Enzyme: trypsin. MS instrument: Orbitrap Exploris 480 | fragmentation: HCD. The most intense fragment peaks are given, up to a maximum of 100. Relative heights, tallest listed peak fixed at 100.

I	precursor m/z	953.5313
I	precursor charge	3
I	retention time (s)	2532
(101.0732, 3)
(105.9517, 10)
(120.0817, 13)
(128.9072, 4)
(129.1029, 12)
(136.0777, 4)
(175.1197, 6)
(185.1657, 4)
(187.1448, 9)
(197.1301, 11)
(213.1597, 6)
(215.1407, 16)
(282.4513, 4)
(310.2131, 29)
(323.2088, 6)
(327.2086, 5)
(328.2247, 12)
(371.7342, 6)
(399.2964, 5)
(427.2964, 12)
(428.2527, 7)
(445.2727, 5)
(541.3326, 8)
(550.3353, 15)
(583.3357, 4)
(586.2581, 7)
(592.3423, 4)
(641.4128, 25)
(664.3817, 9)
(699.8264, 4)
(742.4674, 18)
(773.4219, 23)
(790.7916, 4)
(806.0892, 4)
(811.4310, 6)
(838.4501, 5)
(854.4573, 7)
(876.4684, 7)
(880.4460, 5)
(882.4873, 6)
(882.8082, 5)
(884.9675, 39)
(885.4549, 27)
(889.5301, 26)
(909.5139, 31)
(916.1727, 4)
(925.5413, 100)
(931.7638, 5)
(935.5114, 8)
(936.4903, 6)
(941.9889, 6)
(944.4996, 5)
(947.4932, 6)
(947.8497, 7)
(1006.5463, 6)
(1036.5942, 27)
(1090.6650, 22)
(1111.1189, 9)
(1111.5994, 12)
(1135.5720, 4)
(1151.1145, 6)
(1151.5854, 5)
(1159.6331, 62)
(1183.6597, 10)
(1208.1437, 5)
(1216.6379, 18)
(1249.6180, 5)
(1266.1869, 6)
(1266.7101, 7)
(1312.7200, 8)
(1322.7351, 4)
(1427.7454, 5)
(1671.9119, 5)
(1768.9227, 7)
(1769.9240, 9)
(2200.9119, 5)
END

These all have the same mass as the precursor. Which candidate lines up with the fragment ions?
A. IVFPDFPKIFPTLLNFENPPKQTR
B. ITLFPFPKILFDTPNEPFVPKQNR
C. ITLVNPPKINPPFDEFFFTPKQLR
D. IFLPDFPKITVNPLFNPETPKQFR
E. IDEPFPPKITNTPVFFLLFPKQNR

C.

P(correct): 0.99
Annotated peaks: 175.1197 = y1 | 641.4128 = y5 | 742.4674 = y6 | 371.7342 = y6++ | 889.5301 = y7 | 445.2727 = y7++ | 1036.5942 = y8 | 1183.6597 = y9 | 592.3423 = y9++ | 1312.7200 = y10 | 1427.7454 = y11 | 1768.9227 = y14 | 884.9675 = y14++ | 941.9889 = y15++ | 1111.1189 = y18++ | 1159.6331 = y19++ | 1216.6379 = y20++ | 1266.1869 = y21++ | 1322.7351 = y22++ | 215.1407 = b2 | 328.2247 = b3 | 427.2964 = b4 | 541.3326 = b5 | 1090.6650 = b10 | 838.4501 = b15++ | 583.3357 = y9-H2O++ | 1151.1145 = y19-NH3++ | 1208.1437 = y20-NH3++ | 197.1301 = b2-H2O | 310.2131 = b3-H2O | 187.1448 = a2 | 947.8497 = prec-NH3+++ | 185.1657 = internal LV-CO | 213.1597 = internal LV | 323.2088 = internal PPK | 428.2527 = internal TLVN | 550.3353 = internal PPKIN | 586.2581 = internal PPFDE | 101.0732 = Imm-Q | 120.0817 = Imm-F | 1769.9240 = y14 isotope